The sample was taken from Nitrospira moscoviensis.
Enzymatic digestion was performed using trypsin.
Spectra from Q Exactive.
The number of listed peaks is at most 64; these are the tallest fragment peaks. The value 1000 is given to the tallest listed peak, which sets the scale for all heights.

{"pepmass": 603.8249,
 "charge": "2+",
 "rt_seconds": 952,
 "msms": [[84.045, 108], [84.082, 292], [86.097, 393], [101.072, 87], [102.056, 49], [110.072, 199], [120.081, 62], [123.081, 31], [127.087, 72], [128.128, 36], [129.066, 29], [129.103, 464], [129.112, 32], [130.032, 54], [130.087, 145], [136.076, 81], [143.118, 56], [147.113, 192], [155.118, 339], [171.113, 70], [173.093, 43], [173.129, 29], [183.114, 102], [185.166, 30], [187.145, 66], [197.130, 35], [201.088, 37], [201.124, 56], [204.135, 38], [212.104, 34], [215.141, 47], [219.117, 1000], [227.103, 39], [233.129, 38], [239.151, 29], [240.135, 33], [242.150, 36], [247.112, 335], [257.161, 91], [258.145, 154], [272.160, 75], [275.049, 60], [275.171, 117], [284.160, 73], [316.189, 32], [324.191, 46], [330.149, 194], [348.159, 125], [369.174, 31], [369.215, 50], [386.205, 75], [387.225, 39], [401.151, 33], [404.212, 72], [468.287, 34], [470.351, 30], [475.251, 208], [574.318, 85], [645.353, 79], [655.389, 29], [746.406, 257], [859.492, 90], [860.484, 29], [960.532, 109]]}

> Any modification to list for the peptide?
Yes; oxidation on M1.

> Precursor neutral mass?
It is 1205.635 Da, since (m/z − 1.00728) × 2 gives that value.

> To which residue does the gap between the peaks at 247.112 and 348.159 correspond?
With a residue mass of 101.048, threonine (T) matches the gap of 101.047.

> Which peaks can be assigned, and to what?
a2: 219.117
y1-H2O: 129.103
Imm-L/I: 86.097
b2: 247.112
Imm-K-NH3: 84.082
y7: 746.406
y4: 475.251
b3-H2O: 330.149
y1: 147.113
y2-NH3: 258.145
y1-NH3: 130.087
b3: 348.159
y2: 275.171
y9: 960.532
Imm-E-H2O: 84.045
b2-CH4SO: 183.114
y2-H2O: 257.161
y8: 859.492
Imm-Q: 101.072
y5: 574.318
y6: 645.353
int(TAV): 272.160
y3-H2O: 386.205
b3-CH4SO: 284.160
y3: 404.212
int(AV): 171.113
int(TI-CO): 187.145
int(VT): 201.124
int(AV-CO): 143.118
Imm-E: 102.056
int(TI): 215.141
int(TA): 173.093
int(TITA): 387.225
int(AE): 201.088
int(AVA): 242.150
int(TI-H2O): 197.130
int(TIT): 316.189
int(VT-CO): 173.129

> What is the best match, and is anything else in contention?
M[Oxidation]VTITAVAEQK
Reliability: 99%
Competing matches: -

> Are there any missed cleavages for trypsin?
No.

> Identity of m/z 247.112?
m/z 247.112 is b2: the first 2 residues (MV), charge 1+.

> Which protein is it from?
Iron-sulfur cluster insertion protein ErpA 2 (erpA, A0A0K2GHP6), residues 1 to 11.

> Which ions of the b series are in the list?
b2 and b3.